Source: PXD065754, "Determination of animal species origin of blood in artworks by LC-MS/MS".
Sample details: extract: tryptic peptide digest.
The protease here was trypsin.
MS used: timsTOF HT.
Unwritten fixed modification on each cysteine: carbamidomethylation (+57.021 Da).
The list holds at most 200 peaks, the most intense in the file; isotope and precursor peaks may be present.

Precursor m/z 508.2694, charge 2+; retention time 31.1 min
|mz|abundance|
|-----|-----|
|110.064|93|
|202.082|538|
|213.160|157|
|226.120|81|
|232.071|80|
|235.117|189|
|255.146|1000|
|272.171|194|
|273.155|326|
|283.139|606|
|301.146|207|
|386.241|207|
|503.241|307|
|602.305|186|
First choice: GGSVLVACPR - very high, 99%
Monoisotopic mass: 1014.5280 Da | Precursor mass error: -3.7 ppm | Source protein: Kazal-like domain-containing protein (A0A8B9EJX1) | Position in protein: 148-157 | Observed mass: 1014.524 Da
Ion assignments: 272.171 (y_2) | 503.241 (y_4) | 602.305 (y_5) | 202.082 (b_3) | 301.146 (b_4) | 255.146 (y_2-17) | 283.139 (b_4-18) | 273.155 (a_4) | 213.160 (internal VL)